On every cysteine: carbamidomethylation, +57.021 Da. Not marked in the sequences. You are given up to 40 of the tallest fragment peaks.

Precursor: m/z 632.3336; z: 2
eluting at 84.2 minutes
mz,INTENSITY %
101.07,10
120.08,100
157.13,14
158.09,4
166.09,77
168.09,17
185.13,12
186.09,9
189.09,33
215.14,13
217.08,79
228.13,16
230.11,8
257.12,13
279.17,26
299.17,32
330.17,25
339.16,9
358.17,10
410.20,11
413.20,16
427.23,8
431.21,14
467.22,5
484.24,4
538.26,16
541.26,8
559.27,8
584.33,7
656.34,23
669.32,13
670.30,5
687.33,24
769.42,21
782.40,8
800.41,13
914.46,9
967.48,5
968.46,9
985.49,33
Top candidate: SELTQQLNALF (confidence 0.99)
Molecular formula: C56H90N14O19
Calculated monoisotopic mass: 1262.6507 Da
Error: +1.6 ppm
Bonds covered: 9 of 10
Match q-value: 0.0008
Observed mass: 1262.653 Da
Peptide ends: one end was not made by the enzyme
Residues the ladder does not order: S1-E2
Assigned peaks: 101.07 imm Q; 120.08 imm F; 157.13 AL-28 internal; 158.09 NA-28 internal; 166.09 y1; 185.13 AL internal; 186.09 NA internal; 189.09 a2; 215.14 LT internal; 217.08 b2; 228.13 LN internal; 230.11 TQ internal; 257.12 QQ internal; 279.17 y2; 299.17 LNA internal; 330.17 b3; 358.17 TQQ internal; 413.20 b4-18; 427.23 QLNA internal; 431.21 b4; 541.26 b5-18; 559.27 b5; 669.32 b6-18; 670.30 b6-17; 687.33 b6; 782.40 b7-18; 800.41 b7; 914.46 b8; 967.48 b9-18; 968.46 b9-17; 985.49 b9

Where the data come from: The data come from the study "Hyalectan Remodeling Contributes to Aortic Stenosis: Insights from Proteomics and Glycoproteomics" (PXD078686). Organism of origin: Homo sapiens. Sample details: material: aortic valve leaflet; extract: 4 M guanidine hydrochloride extract (core matrisome), deglycosylated. Digestion: trypsin. Instrument: Q Exactive HF; fragmentation: HCD.